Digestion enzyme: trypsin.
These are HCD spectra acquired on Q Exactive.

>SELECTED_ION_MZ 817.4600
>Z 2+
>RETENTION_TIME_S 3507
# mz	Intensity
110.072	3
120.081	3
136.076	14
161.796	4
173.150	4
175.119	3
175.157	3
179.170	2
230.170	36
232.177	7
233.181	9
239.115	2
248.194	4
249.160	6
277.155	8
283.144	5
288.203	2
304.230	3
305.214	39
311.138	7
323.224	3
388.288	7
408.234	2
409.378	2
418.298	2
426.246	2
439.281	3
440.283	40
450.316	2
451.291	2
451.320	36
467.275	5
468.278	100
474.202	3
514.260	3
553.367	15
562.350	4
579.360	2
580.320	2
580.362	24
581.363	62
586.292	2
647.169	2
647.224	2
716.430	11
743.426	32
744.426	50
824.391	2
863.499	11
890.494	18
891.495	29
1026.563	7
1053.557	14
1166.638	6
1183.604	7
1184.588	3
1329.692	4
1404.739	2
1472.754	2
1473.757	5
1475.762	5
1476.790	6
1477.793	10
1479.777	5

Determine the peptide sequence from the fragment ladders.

Taking the precursor at m/z 817.4600 with its charge of 2+, we get a neutral mass of 1632.905 Da.

The y ladder begins at 19.018 (water plus a proton) and is read from the C-terminus:
y1 451.320: +432.302 = K(+304.21)
y2 580.362: +129.042 = E
y3 743.426: +163.064 = Y
y4 890.494: +147.068 = F
y5 1053.557: +163.063 = Y
y6 1166.638: +113.081 = L/I
Going from the last y ion to the whole peptide (MH+): 467.27 = Y with the terminal +304.21

Start at 1.007 (a proton) and follow the b series from the N-terminus:
b1 468.278: +467.271 = Y with the terminal +304.21
b2 581.363: +113.085 = L/I
b3 744.426: +163.063 = Y
b4 891.495: +147.069 = F
b6 1183.604: +292.109 = perhaps E + Y (order unknown)
Taking water and the last b ion from MH+ leaves 432.30 = K(+304.21)

Sequence matched: [TMTpro]-YIYFYEK[TMTpro] (theoretical mass 1632.905 Da). The ladders do not distinguish L from I.

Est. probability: 0.99
Fragment ions: 451.320 (y1); 580.362 (y2); 743.426 (y3); 890.494 (y4); 1053.557 (y5); 1166.638 (y6); 468.278 (b1); 581.363 (b2); 744.426 (b3); 891.495 (b4); 1183.604 (b6); 562.350 (y2-H2O); 440.283 (a1); 553.367 (a2); 716.430 (a3); 863.499 (a4); 249.160 (internal IY-CO); 277.155 (internal IY); 283.144 (internal YF-CO); 311.138 (internal YF); 474.202 (internal YFY); 120.081 (imm F); 136.076 (imm Y); 305.214 (intact tag)